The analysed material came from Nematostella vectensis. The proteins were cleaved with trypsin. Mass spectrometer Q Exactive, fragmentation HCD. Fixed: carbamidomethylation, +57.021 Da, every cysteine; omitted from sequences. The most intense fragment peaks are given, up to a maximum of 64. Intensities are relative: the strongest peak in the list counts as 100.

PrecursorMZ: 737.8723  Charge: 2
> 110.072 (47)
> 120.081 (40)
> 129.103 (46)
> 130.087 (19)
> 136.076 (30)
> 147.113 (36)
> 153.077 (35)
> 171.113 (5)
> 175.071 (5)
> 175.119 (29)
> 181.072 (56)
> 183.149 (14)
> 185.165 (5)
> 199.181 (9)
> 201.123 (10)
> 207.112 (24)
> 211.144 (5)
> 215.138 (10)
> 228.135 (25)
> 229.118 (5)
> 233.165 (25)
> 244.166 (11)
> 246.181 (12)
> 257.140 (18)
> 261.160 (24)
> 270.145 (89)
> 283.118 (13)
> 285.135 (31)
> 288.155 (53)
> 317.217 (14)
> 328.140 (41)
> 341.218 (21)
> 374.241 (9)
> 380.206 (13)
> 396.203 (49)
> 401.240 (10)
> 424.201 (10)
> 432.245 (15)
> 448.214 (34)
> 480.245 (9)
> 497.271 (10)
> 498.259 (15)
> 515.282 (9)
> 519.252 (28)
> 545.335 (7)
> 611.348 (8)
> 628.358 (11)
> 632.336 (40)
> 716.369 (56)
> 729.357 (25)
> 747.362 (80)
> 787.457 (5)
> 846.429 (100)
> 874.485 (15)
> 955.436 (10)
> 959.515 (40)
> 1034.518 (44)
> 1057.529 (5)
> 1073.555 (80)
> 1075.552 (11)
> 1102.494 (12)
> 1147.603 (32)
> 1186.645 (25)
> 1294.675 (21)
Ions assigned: H immonium (110.072), F immonium (120.081), y1-H2O (129.103), y1-NH3 (130.087), y1 (147.113), a1 (153.077), b1 (181.072), y2 (246.181), y3 (317.217), b2 (328.140), y4 (432.245), y5 (545.335), parent-NH3^2 (729.357), y7 (787.457), y8 (874.485), y9 (1034.518), y10 (1147.603), y11 (1294.675)
Proposed sequence: [+43.0058]-HFICSEILDAVK, probable, 90%
Formula: C65H103N17O20S; Calculated monoisotopic mass: 1473.7286 Da; Precursor error: +1.0 ppm; Cleavages seen: 10 of 11; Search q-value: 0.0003; Protein: Nuclear autoantigenic sperm protein (NEMVEDRAFT_v1g245662, A7SJG6); Order not shown by the fragments: E6-I7